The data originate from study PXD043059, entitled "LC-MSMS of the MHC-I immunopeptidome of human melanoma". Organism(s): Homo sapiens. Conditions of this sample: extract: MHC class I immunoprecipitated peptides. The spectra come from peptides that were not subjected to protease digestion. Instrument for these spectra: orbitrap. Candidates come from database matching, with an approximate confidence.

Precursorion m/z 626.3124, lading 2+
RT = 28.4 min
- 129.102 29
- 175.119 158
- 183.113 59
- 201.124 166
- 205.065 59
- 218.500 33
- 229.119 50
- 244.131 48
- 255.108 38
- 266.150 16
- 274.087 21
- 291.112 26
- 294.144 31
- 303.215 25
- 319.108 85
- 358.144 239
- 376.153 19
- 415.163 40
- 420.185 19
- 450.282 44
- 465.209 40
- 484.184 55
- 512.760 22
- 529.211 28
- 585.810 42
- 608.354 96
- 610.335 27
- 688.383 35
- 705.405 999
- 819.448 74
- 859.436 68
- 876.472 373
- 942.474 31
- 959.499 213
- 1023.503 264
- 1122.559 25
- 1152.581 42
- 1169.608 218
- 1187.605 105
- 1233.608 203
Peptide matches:
#1 EVM[Oxidation]GNPGTFKR - 99%
PTMs: oxidation on M3
Formula: C53H86N16O17S
Theoretical neutral mass: 1250.6078 Da
Precursor error: +2.0 ppm
Matched intensity: 68%
Bond coverage: 9 of 10
From protein: Regulator of microtubule dynamics protein 1 (RMDN1, Q96DB5)
Observed mass: 1250.610 Da
Order not shown by the fragments: G7-T8
Ion assignments:
mz,ion
175.119,y1
303.215,y2
450.282,y3
608.354,y5
705.405,y6
819.448,y7
876.472,y8
1023.503,y9
1122.559,y10
229.119,b2
376.153,b3
688.383,y6-NH3
859.436,y8-NH3
358.144,b3-H2O
415.163,b4-H2O
529.211,b5-H2O
201.124,a2
205.065,internal M[Oxidation]G
319.108,internal M[Oxidation]GN